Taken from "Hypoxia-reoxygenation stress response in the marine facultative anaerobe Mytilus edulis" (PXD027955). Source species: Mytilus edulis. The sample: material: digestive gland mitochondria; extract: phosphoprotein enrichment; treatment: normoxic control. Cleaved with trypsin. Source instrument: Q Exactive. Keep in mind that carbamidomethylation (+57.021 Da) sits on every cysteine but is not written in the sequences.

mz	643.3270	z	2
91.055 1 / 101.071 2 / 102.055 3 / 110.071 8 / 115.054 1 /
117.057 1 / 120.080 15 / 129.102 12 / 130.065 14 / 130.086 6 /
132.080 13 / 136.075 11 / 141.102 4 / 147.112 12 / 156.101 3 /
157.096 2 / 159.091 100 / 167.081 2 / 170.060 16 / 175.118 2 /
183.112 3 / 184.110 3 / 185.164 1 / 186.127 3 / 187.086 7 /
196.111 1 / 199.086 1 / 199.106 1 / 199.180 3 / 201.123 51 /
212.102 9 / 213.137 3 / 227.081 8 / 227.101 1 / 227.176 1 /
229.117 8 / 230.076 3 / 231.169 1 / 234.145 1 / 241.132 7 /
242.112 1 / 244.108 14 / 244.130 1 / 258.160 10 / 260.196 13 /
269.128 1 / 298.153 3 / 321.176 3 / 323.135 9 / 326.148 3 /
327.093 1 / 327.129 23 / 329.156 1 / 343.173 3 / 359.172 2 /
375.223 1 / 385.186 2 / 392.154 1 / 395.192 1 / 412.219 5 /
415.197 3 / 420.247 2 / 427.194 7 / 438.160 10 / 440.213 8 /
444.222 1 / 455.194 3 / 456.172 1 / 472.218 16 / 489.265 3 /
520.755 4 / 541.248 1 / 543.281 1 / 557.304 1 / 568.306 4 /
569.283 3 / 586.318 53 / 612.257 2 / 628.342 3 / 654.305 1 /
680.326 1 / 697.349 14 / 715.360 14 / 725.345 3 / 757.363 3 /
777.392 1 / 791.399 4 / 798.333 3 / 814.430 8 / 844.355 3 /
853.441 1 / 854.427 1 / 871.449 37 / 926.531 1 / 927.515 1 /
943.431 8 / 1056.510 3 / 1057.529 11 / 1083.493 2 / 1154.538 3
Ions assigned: Imm-E 102.055, y1-H2O 129.102, y1-NH3 130.086, y1 147.112, GV internal 157.096, Imm-W 159.091, EP-CO internal 199.106, a2 201.123, PN internal 212.102, EP internal 227.101, b2 229.117, ND internal 230.076, WG internal 244.108, y2 260.196, PND internal 327.129, WGV internal 343.173, y3 375.223, b3 415.197, VEPN internal 440.213, a4 444.222, EPND internal 456.172, b4 472.218, y4 489.265, y9-NH3^2 520.755, y5-H2O 568.306, y5 586.318, y6-H2O 697.349, y6 715.360, y7 814.430, y8-H2O 853.441, y8-NH3 854.427, y8 871.449, y9 1057.529
Proposed sequence: DIWGVEPNDIK
Match confidence: 99%
Modifications: none
Chemical formula: C58H88N14O19
Monoisotopic mass: 1284.6350 Da
Matched intensity: 64%
Cleavages seen: 9 of 10
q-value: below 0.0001
Protein match: Alpha-1,4 glucan phosphorylase (MEDL_3812, A0A8S3PZL0)
Position in protein: 814-824
Neutral mass: 1284.639 Da
Residues whose order the peaks leave open: D1-I2